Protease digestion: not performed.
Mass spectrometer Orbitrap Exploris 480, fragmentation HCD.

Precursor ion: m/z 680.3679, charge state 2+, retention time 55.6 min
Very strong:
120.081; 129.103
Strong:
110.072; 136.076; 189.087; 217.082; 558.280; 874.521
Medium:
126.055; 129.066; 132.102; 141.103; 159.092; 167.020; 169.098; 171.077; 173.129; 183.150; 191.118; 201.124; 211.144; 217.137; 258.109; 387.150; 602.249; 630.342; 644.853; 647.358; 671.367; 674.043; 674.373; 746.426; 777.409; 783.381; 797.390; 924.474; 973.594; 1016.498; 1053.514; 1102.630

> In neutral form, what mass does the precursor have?
Evaluating 2 × (m/z − 1.00728) gives 1358.721 Da.

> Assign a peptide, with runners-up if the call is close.
AGEEVKVRMDLL (confidence 0.99)

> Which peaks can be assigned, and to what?
874.521 y7 | 558.280 b10²⁺ | 746.426 y6 | 973.594 y8 | 387.150 b4 | 258.109 b3 | 647.358 y5 | 129.066 b2 | 1102.630 y9 | 644.853 y11²⁺ | 132.102 y1 | 671.367 parent-H2O²⁺

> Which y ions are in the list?
y1, y5, y6, y7, y8, y9 and y11.

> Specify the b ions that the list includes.
b2, b3, b4 and b10.

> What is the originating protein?
Protein-glutamine gamma-glutamyltransferase 2 (TGM2, P21980, Homo sapiens), residues 644 to 655.

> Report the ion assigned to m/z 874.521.
Peak m/z 874.521 -> y7: the last 7 residues (KVRMDLL), charge 1+.